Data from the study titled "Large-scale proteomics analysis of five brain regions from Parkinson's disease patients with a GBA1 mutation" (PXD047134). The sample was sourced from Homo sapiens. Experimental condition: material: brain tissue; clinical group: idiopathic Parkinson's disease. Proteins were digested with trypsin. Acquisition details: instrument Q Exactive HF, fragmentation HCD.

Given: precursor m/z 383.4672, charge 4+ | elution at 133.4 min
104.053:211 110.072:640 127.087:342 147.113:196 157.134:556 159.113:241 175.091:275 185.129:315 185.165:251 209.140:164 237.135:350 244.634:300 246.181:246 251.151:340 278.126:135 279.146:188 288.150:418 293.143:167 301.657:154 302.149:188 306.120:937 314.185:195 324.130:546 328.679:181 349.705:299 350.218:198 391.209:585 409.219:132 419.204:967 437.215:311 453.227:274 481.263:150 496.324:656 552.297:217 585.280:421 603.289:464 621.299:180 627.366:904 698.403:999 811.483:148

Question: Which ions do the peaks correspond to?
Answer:
ion	m/z
y1	147.11
y2	246.18
y4	496.32
y5	627.37
y5 2+	314.19
y6	698.40
y6 2+	349.71
y7	811.48
b3	324.13
b4	437.22
b6	621.30
b3-H2O	306.12
b4-H2O	419.20
b6-H2O	603.29
b6-H2O 2+	302.15
a4	409.22
internal-LA-CO	157.13
internal-LA	185.13
internal-HV-CO	209.14
internal-HV	237.14
internal-HL	251.15
internal-IHV	350.22
internal-AMIH	453.23
imm. M	104.05
imm. H	110.07

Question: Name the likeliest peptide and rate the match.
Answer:
* EGHLPSVLAMIHVK	99%

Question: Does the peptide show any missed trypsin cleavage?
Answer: Zero missed sites.

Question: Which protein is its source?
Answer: Large neutral amino acids transporter small subunit 2 (SLC7A8, Q9UHI5), residues 347 to 360.

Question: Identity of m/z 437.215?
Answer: The peak at m/z 437.215 belongs to b4, i.e. the first 4 residues (EGHL), charge 1+.

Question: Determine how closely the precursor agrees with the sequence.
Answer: Calculation gives m/z 383.4670, hence an error of +0.6 ppm.